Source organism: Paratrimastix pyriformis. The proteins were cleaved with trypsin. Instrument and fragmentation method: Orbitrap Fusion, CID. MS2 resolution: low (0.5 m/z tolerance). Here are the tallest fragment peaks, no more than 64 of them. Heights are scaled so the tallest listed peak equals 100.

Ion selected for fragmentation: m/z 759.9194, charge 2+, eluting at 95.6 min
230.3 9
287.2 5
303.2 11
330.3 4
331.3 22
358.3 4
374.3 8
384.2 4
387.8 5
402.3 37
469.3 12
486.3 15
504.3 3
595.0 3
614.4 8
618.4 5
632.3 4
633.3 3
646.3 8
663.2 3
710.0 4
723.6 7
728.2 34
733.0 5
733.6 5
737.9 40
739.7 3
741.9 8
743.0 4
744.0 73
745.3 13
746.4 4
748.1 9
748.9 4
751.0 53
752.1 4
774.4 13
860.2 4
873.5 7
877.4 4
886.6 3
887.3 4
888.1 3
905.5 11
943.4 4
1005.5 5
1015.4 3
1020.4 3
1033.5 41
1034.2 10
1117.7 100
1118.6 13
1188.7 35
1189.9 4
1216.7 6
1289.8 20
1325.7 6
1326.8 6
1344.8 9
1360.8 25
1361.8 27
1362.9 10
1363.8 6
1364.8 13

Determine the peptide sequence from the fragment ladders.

Given a precursor m/z of 759.9194 and a charge of 2+, the neutral mass equals 1517.824 Da.

y ions: C-terminus first, starting mass water plus a proton (19.018):
y? 486.3: +467.3 = an unresolved gap
y? 614.4: +128.1 = Q
y? 745.3: +130.9 = M
y? 873.5: +128.2 = Q
y? 1020.4: +146.9 = F
y? 1117.7: +97.3 = P
y? 1188.7: +71.0 = A
Step from the last y ion to MH+: 330.1 = T with the terminal +229.16

b series (read from the N-terminus; start 1.007, a proton):
b1 331.3: +330.3 = T with the terminal +229.16
b2 402.3: +71.0 = A
b4 646.3: +244.0 = possibly D + E, or F + P, or L/I + M, or M(+15.99) + P
b5 774.4: +128.1 = Q
b6 905.5: +131.1 = M
b7 1033.5: +128.0 = Q
b? 1344.8: +311.3 = an unresolved gap
The last b ion falls 156.0 short of MH+ minus water, which corresponds to R

Combined: [TMT6plex]-TAPFQMQ<311.3>R. These steps give only the mass of each gap.

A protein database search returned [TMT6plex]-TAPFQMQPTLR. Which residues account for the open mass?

Gap 311.3 -> PTL (311.185)
Its calculated mass is 1517.823 Da, and the precursor gives 1517.824.

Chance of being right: 99%
Marked peaks:
y4: 486.3
y5: 614.4
y6: 745.3
y7: 873.5
y8: 1020.4
y9: 1117.7
y10: 1188.7
y10^2+: 595.0
b1: 331.3
b2: 402.3
b4: 646.3
b5: 774.4
b6: 905.5
b7: 1033.5
b10: 1344.8
y4-NH3: 469.3
b2-H2O: 384.2
a1: 303.2
a2: 374.3
a4: 618.4
p-H2O^2+: 751.0
y9 isotope: 1118.6
y10 isotope: 1189.9